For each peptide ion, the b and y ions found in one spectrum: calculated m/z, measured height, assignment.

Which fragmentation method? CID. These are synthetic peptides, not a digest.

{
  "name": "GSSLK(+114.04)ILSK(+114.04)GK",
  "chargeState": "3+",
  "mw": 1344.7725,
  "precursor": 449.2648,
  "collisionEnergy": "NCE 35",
  "peakList": {"533.3042": [100, "y(4)"],"601.3668": [30, "y(9) 2+"],"571.8300": [27, "b(9) 2+"],"407.2451": [25, "b(7) 2+"],"323.6978": [23, "y(5) 2+"],"700.3988": [23, "b(6)"],"646.3882": [19, "y(5)"],"501.3087": [11, "y(7) 2+"],"587.3148": [11, "b(5)"],"204.1343": [10, "y(2)"],"557.8508": [9, "y(8) 2+"],"267.1557": [8, "y(4) 2+"],"380.2398": [8, "y(6) 2+"],"350.7030": [7, "b(6) 2+"],"345.1768": [4, "b(4)"],"600.3408": [4, "b(10) 2+"],"813.4828": [4, "b(7)"],"145.0608": [2, "b(2)"],"294.1610": [2, "b(5) 2+"],"759.4723": [2, "y(6)"]}
}

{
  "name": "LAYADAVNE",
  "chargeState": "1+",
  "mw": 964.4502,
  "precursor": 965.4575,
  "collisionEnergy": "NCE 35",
  "peakList": {"704.3614": [100, "b(7)"],"818.4043": [40, "b(8)"],"605.2930": [26, "b(6)"],"781.3363": [16, "y(7)"],"534.2559": [13, "b(5)"],"618.2729": [6, "y(6)"],"419.2289": [4, "b(4)"],"547.2358": [3, "y(5)"],"852.3734": [2, "y(8)"],"432.2089": [1, "y(4)"]}
}

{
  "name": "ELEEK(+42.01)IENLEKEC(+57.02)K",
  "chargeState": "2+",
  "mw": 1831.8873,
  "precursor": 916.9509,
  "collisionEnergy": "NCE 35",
  "peakList": {"1049.4932": [100, "y(8)"],"1162.5773": [90, "y(9)"],"564.2810": [57, "y(4)"],"852.4296": [56, "y(13) 2+"],"795.8876": [52, "y(12) 2+"],"731.3663": [45, "y(11) 2+"],"693.3236": [40, "y(5)"],"1526.7584": [40, "b(12)"],"307.1435": [32, "y(2)"],"1332.6827": [25, "y(10)"],"666.8450": [24, "y(10) 2+"],"806.4077": [23, "y(6)"],"1140.5782": [23, "b(9)"],"1269.6208": [23, "b(10)"],"784.4087": [22, "b(6)"],"436.1860": [19, "y(3)"],"671.3246": [19, "b(5)"],"1686.7891": [16, "b(13)"],"843.8982": [15, "b(13) 2+"],"635.3141": [14, "b(10) 2+"],"1461.7253": [10, "y(11)"],"920.4506": [8, "y(7)"],"1027.4943": [7, "b(8)"],"1397.7158": [7, "b(11)"],"372.1765": [5, "b(3)"],"570.7928": [5, "b(9) 2+"],"1590.7679": [5, "y(12)"],"699.3616": [4, "b(11) 2+"],"763.8829": [4, "b(12) 2+"],"501.2191": [3, "b(4)"],"525.2502": [3, "y(8) 2+"],"457.2293": [2, "b(7) 2+"],"514.2507": [2, "b(8) 2+"]}
}

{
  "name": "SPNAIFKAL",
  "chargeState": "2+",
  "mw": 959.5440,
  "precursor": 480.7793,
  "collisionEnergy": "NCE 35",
  "peakList": {"591.3865": [100, "y(5)"],"370.1721": [69, "b(4)"],"437.2633": [55, "y(8) 2+"],"829.4567": [40, "b(8)"],"758.4196": [39, "b(7)"],"662.4236": [36, "y(6)"],"776.4665": [36, "y(7)"],"415.2320": [34, "b(8) 2+"],"630.3246": [29, "b(6)"],"203.1390": [26, "y(2)"],"331.2340": [26, "y(3)"],"388.7369": [23, "y(7) 2+"],"185.0921": [18, "b(2)"],"299.1350": [17, "b(3)"],"379.7134": [9, "b(7) 2+"]}
}

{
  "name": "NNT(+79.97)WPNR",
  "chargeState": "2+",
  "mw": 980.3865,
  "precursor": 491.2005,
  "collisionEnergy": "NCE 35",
  "peakList": {"386.2146": [100, "y(3)"],"572.2939": [41, "y(4)"],"434.1791": [39, "y(6) 2+"],"410.1071": [28, "b(3)"],"753.3080": [16, "y(5)"],"229.0931": [13, "b(2)"],"596.1865": [12, "b(4)"],"289.1619": [4, "y(2)"],"175.1190": [3, "y(1)"],"807.2822": [2, "b(6)"],"377.1576": [1, "y(5) 2+"]}
}

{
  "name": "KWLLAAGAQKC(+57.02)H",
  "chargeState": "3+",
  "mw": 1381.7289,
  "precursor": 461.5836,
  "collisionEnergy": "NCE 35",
  "peakList": {"627.8242": [100, "y(11) 2+"],"156.0768": [44, "y(1)"],"534.7845": [26, "y(10) 2+"],"444.2024": [14, "y(3)"],"612.3868": [12, "b(5)"],"478.2426": [10, "y(9) 2+"],"350.6634": [8, "y(6) 2+"],"386.1819": [8, "y(7) 2+"],"421.7005": [8, "y(8) 2+"],"614.3370": [7, "b(11) 2+"],"700.3195": [7, "y(6)"],"572.2609": [5, "y(4)"],"322.1527": [4, "y(5) 2+"],"683.4239": [4, "b(6)"],"740.4454": [4, "b(7)"],"771.3566": [4, "y(7)"],"316.1074": [3, "y(2)"],"342.2156": [3, "b(6) 2+"],"541.3497": [3, "b(4)"],"643.2980": [3, "y(5)"],"842.3937": [3, "y(8)"],"286.6341": [2, "y(4) 2+"],"315.1815": [2, "b(2)"],"370.7263": [2, "b(7) 2+"],"406.2449": [2, "b(8) 2+"],"811.4825": [2, "b(8)"],"955.4778": [2, "y(9)"],"271.1785": [1, "b(4) 2+"],"428.2656": [1, "b(3)"]}
}

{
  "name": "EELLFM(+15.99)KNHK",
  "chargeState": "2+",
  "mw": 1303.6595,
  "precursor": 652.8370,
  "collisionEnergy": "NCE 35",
  "peakList": {"907.4594": [100, "b(7)"],"398.2146": [41, "y(3)"],"1021.5023": [18, "b(8)"],"779.3644": [10, "b(6)"],"526.3096": [4, "y(4)"],"284.1717": [3, "y(2)"],"523.7944": [2, "y(8) 2+"],"579.7842": [2, "b(9) 2+"],"588.3157": [2, "y(9) 2+"],"673.3450": [2, "y(5)"],"1158.5612": [2, "b(9)"],"485.2606": [1, "b(4)"]}
}

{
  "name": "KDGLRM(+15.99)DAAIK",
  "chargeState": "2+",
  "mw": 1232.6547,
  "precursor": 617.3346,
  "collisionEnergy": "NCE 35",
  "peakList": {"495.7737": [100, "y(9) 2+"],"544.2819": [77, "b(10) 2+"],"553.2872": [62, "y(10) 2+"],"402.2711": [46, "y(4)"],"832.3982": [46, "b(7)"],"1087.5564": [23, "b(10)"],"974.4724": [15, "b(9)"],"990.5401": [15, "y(9)"],"487.7398": [12, "b(9) 2+"],"244.1292": [8, "b(2)"],"260.1969": [8, "y(2)"],"517.2980": [8, "y(5)"],"570.3358": [4, "b(5)"],"1105.5670": [4, "y(10)"]}
}

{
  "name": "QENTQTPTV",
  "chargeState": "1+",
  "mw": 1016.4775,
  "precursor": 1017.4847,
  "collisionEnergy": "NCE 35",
  "peakList": {"702.3053": [100, "b(6)"],"601.2576": [28, "b(5)"],"417.2344": [17, "y(4)"],"900.4058": [17, "b(8)"],"473.1991": [11, "b(4)"],"760.3835": [8, "y(7)"],"316.1867": [6, "y(3)"],"545.2930": [6, "y(5)"],"646.3406": [6, "y(6)"]}
}

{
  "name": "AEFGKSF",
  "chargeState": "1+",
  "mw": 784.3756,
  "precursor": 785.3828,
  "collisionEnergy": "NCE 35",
  "peakList": {"620.3038": [100, "b(6)"],"585.3031": [96, "y(5)"],"533.2719": [71, "b(5)"],"405.1768": [31, "b(4)"],"438.2347": [17, "y(4)"],"348.1554": [14, "b(3)"],"381.2133": [13, "y(3)"],"714.3457": [2, "y(6)"]}
}

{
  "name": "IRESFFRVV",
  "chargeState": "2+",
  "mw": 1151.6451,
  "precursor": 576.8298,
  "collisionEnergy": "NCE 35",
  "peakList": {"468.7561": [100, "b(7) 2+"],"883.4672": [54, "y(7)"],"754.4246": [34, "y(6)"],"520.3242": [24, "y(4)"],"633.3355": [20, "b(5)"],"780.4039": [18, "b(6)"],"518.2903": [15, "b(8) 2+"],"667.3926": [13, "y(5)"],"270.1924": [12, "b(2)"],"399.2350": [9, "b(3)"],"373.2558": [6, "y(3)"],"486.2671": [5, "b(4)"],"217.1547": [4, "y(2)"]}
}